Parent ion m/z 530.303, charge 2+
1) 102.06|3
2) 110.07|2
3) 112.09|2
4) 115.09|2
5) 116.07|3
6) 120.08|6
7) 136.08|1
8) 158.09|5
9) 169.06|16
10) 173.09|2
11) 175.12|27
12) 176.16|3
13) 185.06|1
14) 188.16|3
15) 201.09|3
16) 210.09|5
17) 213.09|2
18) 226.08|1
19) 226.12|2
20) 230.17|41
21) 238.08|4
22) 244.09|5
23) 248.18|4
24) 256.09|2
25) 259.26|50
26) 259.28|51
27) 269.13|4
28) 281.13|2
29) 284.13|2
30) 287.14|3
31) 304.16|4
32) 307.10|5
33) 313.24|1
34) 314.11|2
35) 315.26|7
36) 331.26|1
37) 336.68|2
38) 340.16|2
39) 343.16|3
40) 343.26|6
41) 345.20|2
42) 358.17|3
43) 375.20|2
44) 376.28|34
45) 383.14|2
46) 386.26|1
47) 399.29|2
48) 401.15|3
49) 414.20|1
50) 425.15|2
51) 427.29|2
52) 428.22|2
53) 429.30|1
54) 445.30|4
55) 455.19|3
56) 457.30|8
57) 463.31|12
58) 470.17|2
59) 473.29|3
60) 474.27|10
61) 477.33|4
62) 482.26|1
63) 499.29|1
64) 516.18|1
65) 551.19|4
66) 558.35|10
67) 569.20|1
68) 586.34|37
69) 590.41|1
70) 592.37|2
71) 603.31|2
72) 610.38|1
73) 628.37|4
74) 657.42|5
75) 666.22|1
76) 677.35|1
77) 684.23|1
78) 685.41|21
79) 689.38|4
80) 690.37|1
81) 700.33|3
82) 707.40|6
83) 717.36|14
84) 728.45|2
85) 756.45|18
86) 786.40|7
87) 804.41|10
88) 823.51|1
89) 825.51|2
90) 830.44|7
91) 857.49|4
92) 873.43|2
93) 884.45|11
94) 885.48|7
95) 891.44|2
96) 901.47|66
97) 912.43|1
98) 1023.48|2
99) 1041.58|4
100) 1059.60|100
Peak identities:
- 102.06: immonium E
- 112.09: immonium R-NH3
- 158.09: y1-NH3
- 175.12: y1
- 230.17: intact tag
- 287.14: y2-NH3
- 304.16: y2
- 315.26: a1
- 343.16: int. NEV
- 343.26: b1
- 358.17: y3-NH3
- 375.20: y3
- 414.20: int. NEVA
- 429.30: a2
- 457.30: b2
- 474.27: y4
- 558.35: a3
- 586.34: b3
- 603.31: y5
- 657.42: a4
- 685.41: b4
- 700.33: y6-NH3
- 717.36: y6
- 728.45: a5
- 756.45: b5
- 857.49: a6
- 885.48: b6
- 1059.60: prec
Putative IDs:
1. (+229.16)-INEVAER, probability 99%
Molecular formula: C42[13C]4H79N12[15N]O15; Calculated mass: 1058.5923 Da; Intensity explained: 46%; Cleavages seen: 6 of 6; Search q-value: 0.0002

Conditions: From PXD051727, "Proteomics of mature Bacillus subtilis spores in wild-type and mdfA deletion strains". The sample originates from Bacillus subtilis PY79. Spores lysed in 8 M urea, reduced with TCEP, alkylated with chloroacetamide, digested with LysC and trypsin, C18 desalted, TMT10plex labelled, high-pH reversed-phase fractionated into 8 fractions; nano-UPLC C18 with Orbitrap Fusion Lumos HCD data-dependent acquisition. Conditions of this sample: strain: PY79; material: mature spores; extract: high pH reversed-phase peptide fraction; fraction: 1. The peptides come from proteins digested with trypsin.